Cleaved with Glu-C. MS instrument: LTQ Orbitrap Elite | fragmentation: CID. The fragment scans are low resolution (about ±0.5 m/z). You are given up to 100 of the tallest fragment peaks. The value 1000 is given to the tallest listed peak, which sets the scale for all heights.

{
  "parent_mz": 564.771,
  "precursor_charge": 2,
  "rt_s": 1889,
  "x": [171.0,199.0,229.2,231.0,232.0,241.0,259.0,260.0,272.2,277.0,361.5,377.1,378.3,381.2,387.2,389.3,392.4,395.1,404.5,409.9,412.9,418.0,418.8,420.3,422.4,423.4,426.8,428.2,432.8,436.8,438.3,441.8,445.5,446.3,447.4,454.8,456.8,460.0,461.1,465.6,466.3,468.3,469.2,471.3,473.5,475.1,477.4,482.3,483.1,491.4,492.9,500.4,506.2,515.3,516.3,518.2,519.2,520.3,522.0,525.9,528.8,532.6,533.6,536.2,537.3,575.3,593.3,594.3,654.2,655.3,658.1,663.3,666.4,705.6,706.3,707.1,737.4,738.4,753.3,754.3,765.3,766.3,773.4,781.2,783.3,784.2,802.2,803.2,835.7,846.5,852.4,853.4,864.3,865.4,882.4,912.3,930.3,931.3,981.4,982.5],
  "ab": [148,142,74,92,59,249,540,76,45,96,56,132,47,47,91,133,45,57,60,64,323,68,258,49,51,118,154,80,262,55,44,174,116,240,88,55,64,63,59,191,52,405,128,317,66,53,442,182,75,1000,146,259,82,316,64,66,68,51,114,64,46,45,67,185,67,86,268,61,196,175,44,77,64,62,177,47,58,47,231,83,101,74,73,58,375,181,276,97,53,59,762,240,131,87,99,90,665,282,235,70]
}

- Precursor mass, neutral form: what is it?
  Result 1127.527 Da; calc: (m/z − 1.00728) × 2.

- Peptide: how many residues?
  The peptide has 9 residues.

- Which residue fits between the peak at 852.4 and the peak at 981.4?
  The step is 129.0; glutamate (E) has residue mass 129.0 and matches it.

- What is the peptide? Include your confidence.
  VVKHEC(cam)VEE
P(correct): 99%

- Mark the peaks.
  - y2, 277.0
- y4, 536.2
- y6, 802.2
- y7, 930.3
- y7^2, 465.6
- y8^2, 515.3
- b2, 199.0
- b5, 593.3
- b6, 753.3
- b7, 852.4
- b8, 981.4
- b8^2, 491.4
- y2-H2O, 259.0
- y4-H2O, 518.2
- y7-H2O, 912.3
- b4-H2O, 446.3
- b5-H2O, 575.3
- a2, 171.0
- b4-H2O iso1, 447.4
- y4 iso1, 537.3
- b5 iso1, 594.3
- b6 iso1, 754.3
- y6 iso1, 803.2
- b7 iso1, 853.4
- y7 iso1, 931.3
- b8 iso1, 982.5

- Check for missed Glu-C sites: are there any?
  2 missed, following E5 and E8.

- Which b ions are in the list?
  b2, b5, b6, b7 and b8.

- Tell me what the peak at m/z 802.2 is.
  The annotation at m/z 802.2 is y6, which stands for the last 6 residues (HECVEE), charge 1+.

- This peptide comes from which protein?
  Spermidine synthase (SPBC12C2.07c, Q09741), residues 106 to 114.